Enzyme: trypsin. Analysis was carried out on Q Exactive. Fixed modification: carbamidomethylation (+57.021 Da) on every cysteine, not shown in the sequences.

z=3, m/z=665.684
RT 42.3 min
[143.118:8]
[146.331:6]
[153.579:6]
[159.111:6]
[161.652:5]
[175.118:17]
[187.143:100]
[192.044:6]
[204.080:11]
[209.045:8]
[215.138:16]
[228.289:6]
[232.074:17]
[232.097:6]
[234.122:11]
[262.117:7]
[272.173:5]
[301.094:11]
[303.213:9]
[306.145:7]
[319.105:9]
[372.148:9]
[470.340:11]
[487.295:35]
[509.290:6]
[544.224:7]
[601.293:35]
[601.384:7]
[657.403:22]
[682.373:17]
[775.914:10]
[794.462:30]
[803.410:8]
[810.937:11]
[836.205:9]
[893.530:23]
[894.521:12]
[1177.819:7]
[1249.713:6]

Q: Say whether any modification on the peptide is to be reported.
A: No, there is none to report.

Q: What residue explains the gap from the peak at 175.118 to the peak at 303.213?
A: Subtraction gives 128.095, which matches the residue mass of lysine (K) (128.095).

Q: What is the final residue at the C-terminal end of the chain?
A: The residue is arginine (R).

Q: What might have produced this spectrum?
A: TLCASVNEQVVHGIPSKR
Confidence: near certain

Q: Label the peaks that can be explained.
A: y1 (175.12); a2 (187.14); int CA-CO (204.08); b2 (215.14); int CA (232.07); int CAS-H2O (301.09); y2 (303.21); int CAS (319.11); int NEQ (372.15); y4 (487.30); y6 (657.40); y12^2 (682.37); y7 (794.46); b15^2 (803.41); y15^2 (810.94); y8 (893.53); y11 (1249.71)

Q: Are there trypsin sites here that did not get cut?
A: The sequence shows 1: after K17.

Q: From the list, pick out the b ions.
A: b2 and b15.